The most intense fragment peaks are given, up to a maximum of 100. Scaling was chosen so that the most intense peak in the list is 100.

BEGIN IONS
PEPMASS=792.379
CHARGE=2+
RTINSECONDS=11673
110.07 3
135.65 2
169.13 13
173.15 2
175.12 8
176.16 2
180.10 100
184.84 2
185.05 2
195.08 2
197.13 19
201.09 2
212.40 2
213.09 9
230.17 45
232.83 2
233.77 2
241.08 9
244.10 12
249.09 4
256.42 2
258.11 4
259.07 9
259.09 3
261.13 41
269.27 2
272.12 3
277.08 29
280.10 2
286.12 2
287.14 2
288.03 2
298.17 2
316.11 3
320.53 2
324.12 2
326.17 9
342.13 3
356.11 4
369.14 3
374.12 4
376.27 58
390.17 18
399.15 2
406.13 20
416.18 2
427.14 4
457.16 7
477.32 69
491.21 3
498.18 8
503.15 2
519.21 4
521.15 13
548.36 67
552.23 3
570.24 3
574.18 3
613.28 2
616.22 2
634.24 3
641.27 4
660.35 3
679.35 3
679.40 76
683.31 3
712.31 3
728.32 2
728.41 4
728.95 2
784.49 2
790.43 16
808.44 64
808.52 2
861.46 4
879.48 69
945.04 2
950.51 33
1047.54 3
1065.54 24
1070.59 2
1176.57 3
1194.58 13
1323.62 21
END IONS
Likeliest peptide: IM[Oxidation]EEDAAEMATK[TMT6plex], near certain
Modifications: oxidation on M2 and a TMT 6/10/11-plex tag on K12
Calculated mass: 1582.7422 Da
Explained intensity: 76%
Bonds covered: 10 of 11
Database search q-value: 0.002
Protein's organism: Chlamydomonas reinhardtii
Neutral mass: 1582.743 Da
Stretches of unproven order: I1-M2
Explained peaks:
197.13  b2-CH4SO
201.09  int(AE)
230.17  cleaved tag
241.08  int(EE-H2O)
249.09  int(M[Oxidation]E-CO)
258.11  int(DAA)
259.07  int(M[Oxidation]E-H2O)
259.09  int(EE)
261.13  b2
272.12  int(AAE)
277.08  int(M[Oxidation]E)
316.11  int(EDA)
326.17  b3-CH4SO
356.11  int(EED-H2O)
374.12  int(EED)
376.27  y1
390.17  b3
406.13  int(M[Oxidation]EE)
477.32  y2
491.21  a4
519.21  b4
521.15  int(M[Oxidation]EED)
548.36  y3
570.24  b5-CH4SO
616.22  b5-H2O
634.24  b5
641.27  b6-CH4SO
679.40  y4
712.31  b7-CH4SO
790.43  y5-H2O
808.44  y5
861.46  y6-H2O
879.48  y6
950.51  y7
1065.54  y8
1176.57  y9-H2O
1194.58  y9
1323.62  y10

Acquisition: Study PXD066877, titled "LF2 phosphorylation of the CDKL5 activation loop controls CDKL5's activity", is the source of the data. Biological source: Chlamydomonas reinhardtii. The sample: method: TMT 6-plex, Q Exactive Plus. The proteins had been digested by trypsin. The fragments were produced by HCD.